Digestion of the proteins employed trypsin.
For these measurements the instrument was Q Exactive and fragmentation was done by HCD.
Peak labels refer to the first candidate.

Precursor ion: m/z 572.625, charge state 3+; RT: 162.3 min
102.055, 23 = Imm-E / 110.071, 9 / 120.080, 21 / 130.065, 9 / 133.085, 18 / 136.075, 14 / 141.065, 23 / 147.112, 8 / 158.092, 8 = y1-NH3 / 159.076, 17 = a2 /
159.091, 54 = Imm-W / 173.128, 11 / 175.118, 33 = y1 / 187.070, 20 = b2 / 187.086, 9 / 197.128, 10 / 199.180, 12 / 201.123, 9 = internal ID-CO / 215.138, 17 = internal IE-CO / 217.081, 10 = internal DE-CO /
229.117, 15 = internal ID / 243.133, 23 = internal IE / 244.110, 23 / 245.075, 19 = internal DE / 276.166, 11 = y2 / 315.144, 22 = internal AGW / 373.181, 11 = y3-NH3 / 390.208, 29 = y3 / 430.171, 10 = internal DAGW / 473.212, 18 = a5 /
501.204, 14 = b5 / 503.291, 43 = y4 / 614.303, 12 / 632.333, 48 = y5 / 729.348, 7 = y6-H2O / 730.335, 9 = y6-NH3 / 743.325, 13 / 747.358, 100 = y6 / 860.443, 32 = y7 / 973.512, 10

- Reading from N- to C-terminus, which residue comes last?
  Residue: arginine (R).

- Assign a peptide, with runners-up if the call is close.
  ADAGWIEIIDELNTR (99%)

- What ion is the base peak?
  Ion: y6. m/z: 747.358. Corresponds to the last 6 residues (DELNTR), charge 1+.

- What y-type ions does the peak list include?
  y1, y2, y3, y4, y5, y6 and y7.

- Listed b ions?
  b2 and b5.